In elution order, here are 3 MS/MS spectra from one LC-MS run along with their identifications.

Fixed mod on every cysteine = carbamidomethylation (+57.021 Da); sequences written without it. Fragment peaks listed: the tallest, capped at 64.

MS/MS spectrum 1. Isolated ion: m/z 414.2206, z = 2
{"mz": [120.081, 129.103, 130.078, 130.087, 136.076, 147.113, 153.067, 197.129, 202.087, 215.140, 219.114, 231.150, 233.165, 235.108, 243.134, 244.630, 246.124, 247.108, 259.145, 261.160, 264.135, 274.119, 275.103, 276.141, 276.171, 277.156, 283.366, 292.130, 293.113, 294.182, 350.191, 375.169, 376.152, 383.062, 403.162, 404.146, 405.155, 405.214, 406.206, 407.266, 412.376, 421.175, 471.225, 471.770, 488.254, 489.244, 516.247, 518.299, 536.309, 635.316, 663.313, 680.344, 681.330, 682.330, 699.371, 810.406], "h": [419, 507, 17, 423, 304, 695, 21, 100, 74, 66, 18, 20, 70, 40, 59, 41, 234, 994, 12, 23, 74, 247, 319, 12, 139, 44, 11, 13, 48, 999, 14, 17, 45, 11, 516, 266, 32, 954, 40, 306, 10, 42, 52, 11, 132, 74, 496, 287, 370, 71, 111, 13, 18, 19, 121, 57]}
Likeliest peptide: QYEIFK [0.95]
Modifications: none
Chemical formula: C40H58N8O11
Monoisotopic mass: 826.4225 Da
Error: +5.0 ppm
Order not fixed by the main ion series: none
Labelled peaks: imm F = 120.08, y1-H2O = 129.10, y1-NH3 = 130.09, imm Y = 136.08, y1 = 147.11, internal EI-CO = 215.14, internal IF-CO = 233.17, internal EI = 243.13, internal IF = 261.16, a2 = 264.14, b2-H2O = 274.12, b2-NH3 = 275.10, y2-H2O = 276.17, y2-NH3 = 277.16, b2 = 292.13, internal YE = 293.11, y2 = 294.18, y5++ = 350.19, b3-H2O = 403.16, b3-NH3 = 404.15, prec-H2O++ = 405.21, y3 = 407.27, b3 = 421.18, b4-H2O = 516.25, y4-H2O = 518.30, y4 = 536.31, b5-H2O = 663.31, b5 = 681.33, y5 = 699.37

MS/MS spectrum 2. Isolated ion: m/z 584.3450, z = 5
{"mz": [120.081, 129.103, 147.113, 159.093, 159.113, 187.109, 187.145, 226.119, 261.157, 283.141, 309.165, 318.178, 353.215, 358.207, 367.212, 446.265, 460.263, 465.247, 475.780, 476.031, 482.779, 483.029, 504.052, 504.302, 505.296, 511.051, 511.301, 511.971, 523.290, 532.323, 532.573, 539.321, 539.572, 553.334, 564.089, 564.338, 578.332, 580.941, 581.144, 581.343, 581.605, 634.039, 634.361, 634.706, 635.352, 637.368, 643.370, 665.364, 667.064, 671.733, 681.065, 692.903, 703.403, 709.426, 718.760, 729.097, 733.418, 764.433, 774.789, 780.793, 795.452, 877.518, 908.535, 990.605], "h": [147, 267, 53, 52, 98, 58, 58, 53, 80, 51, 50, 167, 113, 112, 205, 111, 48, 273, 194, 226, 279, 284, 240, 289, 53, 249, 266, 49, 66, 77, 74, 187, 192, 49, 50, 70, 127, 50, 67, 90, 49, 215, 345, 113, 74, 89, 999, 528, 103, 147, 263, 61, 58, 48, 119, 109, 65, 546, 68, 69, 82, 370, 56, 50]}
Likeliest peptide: WRYKVSVTLSGKKVTGHILVSLFGNK [0.99]
Modifications: none
Chemical formula: C136H221N37O34
Monoisotopic mass: 2916.6702 Da
Error: +6.3 ppm
Order not fixed by the main ion series: W1-V5, S6-V7, T8-K12, T15-G16
Labelled peaks: imm F = 120.08, y1-H2O = 129.10, y1 = 147.11, imm W = 159.09, internal VS-CO = 159.11, internal VS = 187.11, y2 = 261.16, b4-NH3++ = 309.17, y3 = 318.18, b5-H2O++ = 358.21, b5++ = 367.21, b7++ = 460.26, y4 = 465.25, b13+++ = 511.97, y10++ = 564.34, y5 = 578.33, prec-NH3^5 = 580.94, prec-NH3^5 13C = 581.14, prec-NH3^5 13C2 = 581.34, y12-H2O++ = 634.36, y12++ = 643.37, y6 = 665.36, y19+++ = 667.06, b18+++ = 681.07, y13++ = 692.90, b12++ = 703.40, b19+++ = 718.76, y21+++ = 729.10, b5 = 733.42, y7 = 764.43, b21+++ = 780.79, y8 = 877.52, y9 = 990.61

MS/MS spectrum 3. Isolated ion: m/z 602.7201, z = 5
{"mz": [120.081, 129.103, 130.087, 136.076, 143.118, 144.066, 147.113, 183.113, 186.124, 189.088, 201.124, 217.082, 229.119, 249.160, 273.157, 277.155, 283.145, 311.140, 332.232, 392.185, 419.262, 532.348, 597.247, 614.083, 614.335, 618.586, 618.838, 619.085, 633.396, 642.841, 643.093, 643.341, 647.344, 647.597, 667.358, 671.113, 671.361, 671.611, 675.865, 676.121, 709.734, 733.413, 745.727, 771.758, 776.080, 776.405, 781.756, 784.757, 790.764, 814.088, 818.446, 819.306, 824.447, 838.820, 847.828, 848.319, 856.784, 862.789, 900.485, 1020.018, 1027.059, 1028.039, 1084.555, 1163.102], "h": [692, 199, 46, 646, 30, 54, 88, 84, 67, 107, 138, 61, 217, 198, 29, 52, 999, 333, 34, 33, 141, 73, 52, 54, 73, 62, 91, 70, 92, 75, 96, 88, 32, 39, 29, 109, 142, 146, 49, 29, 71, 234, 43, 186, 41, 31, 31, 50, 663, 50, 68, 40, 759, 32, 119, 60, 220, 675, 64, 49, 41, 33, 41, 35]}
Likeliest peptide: FYLDTGDASNFARWRYKVSVTLSGKK [0.90]
Modifications: none
Chemical formula: C138H209N37O39
Monoisotopic mass: 3008.5508 Da
Error: +4.4 ppm
Order not fixed by the main ion series: F1-Y2, S9-V20, G24-K25
Labelled peaks: imm F = 120.08, y1-H2O = 129.10, y1-NH3 = 130.09, imm Y = 136.08, y1 = 147.11, internal VT-H2O = 183.11, internal GK = 186.12, internal DT-CO = 189.09, internal VT = 201.12, internal DT = 217.08, internal LD = 229.12, internal YL-CO = 249.16, internal SGK = 273.16, internal YL = 277.16, a2 = 283.15, b2 = 311.14, y3 = 332.23, internal YLD = 392.19, y4 = 419.26, y5 = 532.35, y6 = 633.40, y18+++ = 709.73, y19+++ = 733.41, y20+++ = 771.76, y21+++ = 790.76, y22+++ = 824.45, y23+++ = 862.79, y24+++ = 900.49

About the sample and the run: Organism: Homo sapiens. The proteins had been digested by trypsin. The spectra were recorded with HCD fragmentation.